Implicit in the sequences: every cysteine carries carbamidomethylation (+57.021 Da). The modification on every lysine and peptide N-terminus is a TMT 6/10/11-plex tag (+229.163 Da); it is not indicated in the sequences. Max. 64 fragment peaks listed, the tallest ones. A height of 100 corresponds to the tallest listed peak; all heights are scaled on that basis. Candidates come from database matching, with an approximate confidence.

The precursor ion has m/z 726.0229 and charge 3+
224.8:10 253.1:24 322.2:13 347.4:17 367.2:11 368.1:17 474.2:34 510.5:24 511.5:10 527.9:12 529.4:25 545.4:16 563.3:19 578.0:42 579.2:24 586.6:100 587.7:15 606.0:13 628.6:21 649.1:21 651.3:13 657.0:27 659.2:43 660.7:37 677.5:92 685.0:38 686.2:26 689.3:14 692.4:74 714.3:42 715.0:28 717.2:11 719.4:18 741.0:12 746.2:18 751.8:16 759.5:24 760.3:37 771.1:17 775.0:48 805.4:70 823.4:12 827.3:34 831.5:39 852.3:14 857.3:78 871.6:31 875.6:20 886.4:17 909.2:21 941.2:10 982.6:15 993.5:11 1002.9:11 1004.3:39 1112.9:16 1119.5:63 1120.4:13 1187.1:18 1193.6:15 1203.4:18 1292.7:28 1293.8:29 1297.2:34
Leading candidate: SMDELN(+0.98)HDFQALALEGR (almost certain, 98%)
PTMs: deamidation on N6
Calculated mass: 2175.0469 Da
Precursor error: -0.0 ppm
Stretches of unproven order: S1-D3, N6-H7, Q10-A11, L14-R17
Peak assignments: 474.2 is y4+, 545.4 is y5+ +A, 857.3 is y8+ +QAL, 1004.3 is y9+ +F, 1119.5 is y10+ +D, 563.3 is b3+ +SMD, 692.4 is b4+ +E, 805.4 is b5+ +L, 529.4 is b7++ +N(+0.98)H, 586.6 is b8++ +D, 660.7 is b9++ +F, 760.3 is b11++ +QA, 852.3 is b13++ +LA, 651.3 is b9-H2O++, 1120.4 is y10+ iso1

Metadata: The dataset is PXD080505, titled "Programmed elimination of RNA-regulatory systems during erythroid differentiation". The study covers Homo sapiens and Mus musculus. Conditions of this sample: material: sorted blood reticulocytes; method: TMT multiplexed, SPS-MS3 with FAIMS; fraction: BPRP fraction 08. The proteins had been digested by trypsin. The experiment used CID for fragmentation. Expect fragment mass errors of up to 0.5 m/z.